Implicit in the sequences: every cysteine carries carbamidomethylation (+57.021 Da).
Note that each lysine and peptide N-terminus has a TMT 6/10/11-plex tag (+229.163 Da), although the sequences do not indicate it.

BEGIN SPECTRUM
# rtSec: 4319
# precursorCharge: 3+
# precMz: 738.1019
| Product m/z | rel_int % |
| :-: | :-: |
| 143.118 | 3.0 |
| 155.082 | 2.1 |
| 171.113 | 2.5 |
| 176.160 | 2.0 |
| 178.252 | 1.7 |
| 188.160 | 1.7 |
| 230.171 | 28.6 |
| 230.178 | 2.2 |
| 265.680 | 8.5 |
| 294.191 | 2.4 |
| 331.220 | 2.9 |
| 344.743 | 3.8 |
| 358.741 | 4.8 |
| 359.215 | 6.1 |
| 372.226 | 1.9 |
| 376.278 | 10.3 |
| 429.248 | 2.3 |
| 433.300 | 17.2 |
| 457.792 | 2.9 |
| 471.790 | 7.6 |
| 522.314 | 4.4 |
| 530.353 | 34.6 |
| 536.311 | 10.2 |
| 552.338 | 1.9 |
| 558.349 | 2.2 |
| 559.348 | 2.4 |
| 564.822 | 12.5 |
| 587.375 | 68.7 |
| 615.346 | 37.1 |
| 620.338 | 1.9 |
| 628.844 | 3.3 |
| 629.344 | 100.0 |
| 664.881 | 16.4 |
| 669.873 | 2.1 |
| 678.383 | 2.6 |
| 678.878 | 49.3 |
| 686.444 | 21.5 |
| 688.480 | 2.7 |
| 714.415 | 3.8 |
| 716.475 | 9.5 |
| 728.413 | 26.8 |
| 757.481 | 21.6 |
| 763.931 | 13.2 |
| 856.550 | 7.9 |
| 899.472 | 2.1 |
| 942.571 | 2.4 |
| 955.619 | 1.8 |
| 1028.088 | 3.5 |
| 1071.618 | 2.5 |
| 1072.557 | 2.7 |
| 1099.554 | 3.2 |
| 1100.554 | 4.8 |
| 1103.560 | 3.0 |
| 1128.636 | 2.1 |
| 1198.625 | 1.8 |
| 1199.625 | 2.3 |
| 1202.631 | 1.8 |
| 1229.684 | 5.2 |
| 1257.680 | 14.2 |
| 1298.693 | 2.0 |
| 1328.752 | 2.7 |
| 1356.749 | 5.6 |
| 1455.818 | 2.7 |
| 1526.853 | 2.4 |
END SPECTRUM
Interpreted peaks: 376.278 (y1 +K), 433.300 (y2 +G), 530.353 (y3 +P), 265.680 (y3^2), 587.375 (y4 +G), 294.191 (y4^2), 686.444 (y5 +V), 757.481 (y6 +A), 856.550 (y7 +V), 955.619 (y8 +V), 359.215 (b1 +E), 716.475 (b2 +K), 358.741 (b2^2), 942.571 (b4 +PQ[Deamidated]), 471.790 (b4^2), 1071.618 (b5 +E), 536.311 (b5^2), 1128.636 (b6 +G), 564.822 (b6^2), 1257.680 (b7 +E), 629.344 (b7^2), 1356.749 (b8 +V), 678.878 (b8^2), 1455.818 (b9 +V), 728.413 (b9^2), 1526.853 (b10 +A), 763.931 (b10^2), 620.338 (b7-H2O^2), 669.873 (b8-H2O^2), 331.220 (a1), 688.480 (a2), 1229.684 (a7), 1328.752 (a8), 143.118 (internal-VA-CO), 155.082 (internal-GP), 171.113 (internal-VA), 230.171 (whole tag)
Rank 1: EKPQ[Deamidated]EGEVVAVGPGK, almost certain, 98%
Modifications: deamidation on Q4 | Share of listed intensity explained: 81% | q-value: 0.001 | Source protein: Co-chaperonin GroES (groES, B8FNT6) | Protein positions: 33-47 | Measured neutral mass: 2211.284 Da

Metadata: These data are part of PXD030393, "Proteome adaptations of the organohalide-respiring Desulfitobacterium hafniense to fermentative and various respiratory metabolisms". Sample source (organism): Desulfitobacterium hafniense DCB-2. The sample: strain: DCB-2; material: cells; extract: OFF-Gel peptide fraction; fraction: 02. The enzyme used for digestion was trypsin. Peptides were fragmented with HCD and the spectra were recorded on Orbitrap Fusion Lumos.